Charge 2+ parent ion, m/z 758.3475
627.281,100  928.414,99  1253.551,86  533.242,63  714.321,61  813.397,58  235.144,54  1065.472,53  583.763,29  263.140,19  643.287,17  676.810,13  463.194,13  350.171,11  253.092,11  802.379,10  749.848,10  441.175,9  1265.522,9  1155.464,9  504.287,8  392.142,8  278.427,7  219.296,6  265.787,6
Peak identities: y4 643.29, y5 714.32, y6 813.40, y7 928.41, y8 1065.47, y8++ 533.24, y9++ 583.76, y10 1253.55, y10++ 627.28, y11++ 676.81, b2 263.14, b3 350.17, b7 802.38, y3-NH3 463.19, a2 235.14, p-NH3++ 749.85, HD internal 253.09, STHD internal 441.18
Likeliest peptide: YVSTHDVAYW(diox)SR 0.85
PTMs: dioxidation on W10; Calculated monoisotopic mass: 1514.6790 Da; Mass error: +0.9 ppm; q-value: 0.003; Protein match: Probable alpha,alpha-trehalose-phosphate synthase [UDP-forming] 7 (TPS7, Q9LMI0); Residues: 521-532; Species: Arabidopsis thaliana; Order not fixed by the main ion series: Y9-R12

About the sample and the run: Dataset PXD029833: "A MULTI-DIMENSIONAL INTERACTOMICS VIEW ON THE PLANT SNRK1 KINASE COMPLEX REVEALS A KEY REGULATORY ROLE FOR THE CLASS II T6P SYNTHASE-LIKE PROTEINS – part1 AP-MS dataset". Sample source (organism): Arabidopsis thaliana. Enzymatic digestion was performed using trypsin.